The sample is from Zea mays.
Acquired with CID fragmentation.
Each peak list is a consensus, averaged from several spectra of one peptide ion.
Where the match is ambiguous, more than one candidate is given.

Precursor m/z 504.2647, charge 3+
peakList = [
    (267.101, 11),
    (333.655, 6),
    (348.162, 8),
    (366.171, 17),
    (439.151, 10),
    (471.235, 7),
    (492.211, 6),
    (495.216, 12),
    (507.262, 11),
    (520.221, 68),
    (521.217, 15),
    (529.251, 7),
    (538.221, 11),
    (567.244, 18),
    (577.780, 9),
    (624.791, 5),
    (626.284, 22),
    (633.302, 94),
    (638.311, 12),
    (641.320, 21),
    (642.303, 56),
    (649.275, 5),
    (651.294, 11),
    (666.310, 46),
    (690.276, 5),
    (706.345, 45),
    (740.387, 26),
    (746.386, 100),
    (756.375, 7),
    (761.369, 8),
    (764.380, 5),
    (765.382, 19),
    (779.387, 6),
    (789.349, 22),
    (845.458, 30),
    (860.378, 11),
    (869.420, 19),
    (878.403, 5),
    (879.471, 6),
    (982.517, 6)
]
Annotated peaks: 520.221 = y4, 633.302 = y5, 746.386 = y6, 845.458 = y7, 982.517 = y8, 577.780 = y10 2+, 642.303 = y11 2+, 706.345 = y12 2+, 471.235 = y12 3+, 529.251 = b5, 666.310 = b6, 333.655 = b6 2+, 765.382 = b7, 649.275 = b6-NH3, 638.311 = a6, 439.151 = int. EGDH, 521.217 = y4 isotope
ID: VKEGDHVIIGQC(+57.02)R
Estimated confidence: 99%
Formula: C63H107N21O20S; Share of listed intensity explained: 66%; Bonds covered: 8 of 12